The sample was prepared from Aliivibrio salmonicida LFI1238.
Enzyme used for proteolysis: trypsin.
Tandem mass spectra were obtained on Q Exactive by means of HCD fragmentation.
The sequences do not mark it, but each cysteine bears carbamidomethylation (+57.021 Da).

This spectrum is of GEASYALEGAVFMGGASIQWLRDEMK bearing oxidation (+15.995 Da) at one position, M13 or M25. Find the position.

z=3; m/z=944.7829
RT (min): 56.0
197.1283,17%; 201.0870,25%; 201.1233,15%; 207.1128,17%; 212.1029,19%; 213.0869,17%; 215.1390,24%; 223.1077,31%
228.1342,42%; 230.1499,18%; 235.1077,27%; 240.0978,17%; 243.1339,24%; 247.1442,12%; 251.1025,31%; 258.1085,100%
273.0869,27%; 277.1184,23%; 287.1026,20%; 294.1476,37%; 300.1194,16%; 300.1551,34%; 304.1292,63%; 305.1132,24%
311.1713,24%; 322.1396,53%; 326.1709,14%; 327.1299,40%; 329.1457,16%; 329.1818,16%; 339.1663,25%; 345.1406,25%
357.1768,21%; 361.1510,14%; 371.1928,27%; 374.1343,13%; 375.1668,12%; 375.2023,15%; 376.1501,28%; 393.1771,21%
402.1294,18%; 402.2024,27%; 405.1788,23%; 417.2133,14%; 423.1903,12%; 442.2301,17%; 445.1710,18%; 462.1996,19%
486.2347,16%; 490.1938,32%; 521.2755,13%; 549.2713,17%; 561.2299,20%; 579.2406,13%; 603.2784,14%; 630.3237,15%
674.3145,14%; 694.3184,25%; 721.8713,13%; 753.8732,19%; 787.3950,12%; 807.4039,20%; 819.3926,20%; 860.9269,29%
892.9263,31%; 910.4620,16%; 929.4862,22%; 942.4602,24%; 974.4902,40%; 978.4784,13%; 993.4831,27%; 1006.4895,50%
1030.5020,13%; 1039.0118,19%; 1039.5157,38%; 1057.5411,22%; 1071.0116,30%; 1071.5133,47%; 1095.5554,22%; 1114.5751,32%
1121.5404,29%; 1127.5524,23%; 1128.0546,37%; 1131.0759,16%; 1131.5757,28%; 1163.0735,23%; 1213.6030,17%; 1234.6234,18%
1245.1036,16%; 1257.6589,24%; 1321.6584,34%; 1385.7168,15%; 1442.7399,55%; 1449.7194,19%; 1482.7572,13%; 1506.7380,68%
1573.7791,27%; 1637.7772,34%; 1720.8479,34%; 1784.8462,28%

The modification is placed on M25, which gives GEASYALEGAVFMGGASIQWLRDEM[Oxidation]K. A modification at M25 accounts for y2 at 294.1476, y10 at 1321.6584 and y13 at 1506.7380, whereas one at M13 does not.

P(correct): 99%
Fragment ions: 258.1085 = b3 | 1506.7380 = y13 | 304.1292 = ASY-H2O internal | 1442.7399 = y13-CH4SO | 322.1396 = ASY internal | 1006.4895 = y18(2+) | 1071.5133 = y19(2+) M+1 | 228.1342 = GAV internal | 327.1299 = b4-H2O | 974.4902 = y18-CH4SO(2+) | 1039.5157 = y19-CH4SO(2+) M+1 | 294.1476 = y2 | 1128.0546 = y20(2+) M+1 | 1321.6584 = y10 | 1637.7772 = y14 | 1720.8479 = y15-CH4SO | 300.1551 = LEG internal | 490.1938 = b5-H2O | 892.9263 = y15(2+) | 1071.0116 = y19(2+) | 860.9269 = y15-CH4SO(2+) | 1121.5404 = y8 | 1131.5757 = y21-CH4SO(2+) M+1 | 1784.8462 = y15 | 993.4831 = y7 | 1573.7791 = y14-CH4SO | 371.1928 = ALEG internal | 694.3184 = y5 | 345.1406 = b4 | 942.4602 = y16(2+) | 311.1713 = SIQ-H2O internal | 1257.6589 = y10-CH4SO | 277.1184 = y2-NH3 | 1127.5524 = y20(2+) | 1163.0735 = y21(2+) | 405.1788 = y3-H2O | 1095.5554 = y20-CH4SO(2+) | 929.4862 = y7-CH4SO | 1057.5411 = y8-CH4SO | 393.1771 = ASYA internal | 357.1768 = EGAV internal | 819.3926 = y14(2+) | 807.4039 = y6 | 561.2299 = b6-H2O | 1039.0118 = y19-CH4SO(2+) | 1449.7194 = y12 | 753.8732 = y13(2+) | 230.1499 = y2-CH4SO | 1234.6234 = y9 | 240.0978 = b3-H2O | 329.1818 = SIQ internal | 1131.0759 = y21-CH4SO(2+) | 910.4620 = y16-CH4SO(2+) | 1385.7168 = y12-CH4SO | 630.3237 = y5-CH4SO | 375.2023 = GAVF internal | 674.3145 = b7-H2O | 721.8713 = y13-CH4SO(2+) | 579.2406 = b6 | 423.1903 = y3 | 787.3950 = y14-CH4SO(2+)